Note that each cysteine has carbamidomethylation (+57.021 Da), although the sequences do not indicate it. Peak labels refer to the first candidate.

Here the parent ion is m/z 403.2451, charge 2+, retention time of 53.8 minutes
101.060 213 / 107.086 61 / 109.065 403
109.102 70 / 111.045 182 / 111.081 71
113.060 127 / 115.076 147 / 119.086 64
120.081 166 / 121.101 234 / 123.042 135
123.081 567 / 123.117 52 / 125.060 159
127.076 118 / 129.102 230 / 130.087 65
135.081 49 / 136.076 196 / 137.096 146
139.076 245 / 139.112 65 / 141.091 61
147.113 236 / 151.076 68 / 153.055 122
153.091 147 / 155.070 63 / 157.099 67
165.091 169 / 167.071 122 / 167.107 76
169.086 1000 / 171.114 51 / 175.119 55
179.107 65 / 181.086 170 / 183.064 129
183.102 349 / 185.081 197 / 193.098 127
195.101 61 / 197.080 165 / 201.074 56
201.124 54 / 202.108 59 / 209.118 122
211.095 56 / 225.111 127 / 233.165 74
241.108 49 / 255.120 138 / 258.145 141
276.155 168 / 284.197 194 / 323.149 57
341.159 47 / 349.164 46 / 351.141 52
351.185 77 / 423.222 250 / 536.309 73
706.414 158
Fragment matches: 120.081 = immonium F; 129.102 = a2; 130.087 = y1-NH3; 147.113 = y1; 157.099 = b2; 258.145 = y2-H2O; 276.155 = y2; 423.222 = y3; 536.309 = y4; 706.414 = y6
Call: VGLLFEK
P(correct): 99%
Chemical formula: C39H64N8O10
Theoretical neutral mass: 804.4745 Da
Cleavages seen: 6 of 6
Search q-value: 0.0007
Organism: Phaeodactylum tricornutum
Observed mass: 804.476 Da
Order taken from the database: none

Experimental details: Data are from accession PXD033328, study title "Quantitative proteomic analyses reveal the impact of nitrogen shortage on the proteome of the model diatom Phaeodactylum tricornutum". The sample was prepared from Phaeodactylum tricornutum. Recorded for this sample: strain: Pt1 CCMP2561; material: cells; time: 7 days. Digestion enzyme: trypsin. These are HCD spectra acquired on Q Exactive HF.